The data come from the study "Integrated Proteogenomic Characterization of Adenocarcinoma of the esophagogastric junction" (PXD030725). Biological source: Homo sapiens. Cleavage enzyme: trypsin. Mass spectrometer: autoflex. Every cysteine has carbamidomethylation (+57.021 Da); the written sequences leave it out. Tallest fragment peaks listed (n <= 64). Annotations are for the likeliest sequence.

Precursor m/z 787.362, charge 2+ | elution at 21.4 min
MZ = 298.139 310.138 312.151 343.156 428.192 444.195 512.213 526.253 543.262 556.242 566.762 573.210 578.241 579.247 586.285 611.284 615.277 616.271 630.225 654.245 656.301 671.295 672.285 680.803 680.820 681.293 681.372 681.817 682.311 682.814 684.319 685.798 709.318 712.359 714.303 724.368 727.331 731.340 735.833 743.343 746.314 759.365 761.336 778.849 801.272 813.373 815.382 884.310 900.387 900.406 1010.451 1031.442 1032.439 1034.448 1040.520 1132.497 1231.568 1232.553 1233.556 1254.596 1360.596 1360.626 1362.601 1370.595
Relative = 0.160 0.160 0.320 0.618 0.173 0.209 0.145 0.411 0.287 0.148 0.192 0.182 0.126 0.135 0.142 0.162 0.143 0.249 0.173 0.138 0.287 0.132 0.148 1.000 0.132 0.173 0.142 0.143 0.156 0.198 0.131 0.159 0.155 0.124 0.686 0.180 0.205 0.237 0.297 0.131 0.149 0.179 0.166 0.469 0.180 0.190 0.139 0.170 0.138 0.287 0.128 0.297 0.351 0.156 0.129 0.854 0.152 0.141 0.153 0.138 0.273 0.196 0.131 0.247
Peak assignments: [(714.303, "y6"), (813.373, "y7"), (900.406, "y8"), (1031.442, "y9"), (1132.497, "y10"), (566.762, "y10++"), (1231.568, "y11"), (1360.596, "y12"), (680.803, "y12++"), (343.156, "b3"), (761.336, "b7"), (1370.595, "b12"), (685.798, "b12++"), (672.285, "y12-NH3++"), (526.253, "b5-NH3"), (656.301, "b6-H2O"), (743.343, "b7-H2O"), (778.849, "parent-NH3++"), (1032.439, "y9 13C")]
Hits:
1) NVEVTMSVHDEEGK (99%)
Mods: none
Molecular formula: C64H104N18O26S
Calculated monoisotopic mass: 1572.7090 Da
Taxon: Homo sapiens
Stretches of unproven order: N1-V2, H9-E12, G13-K14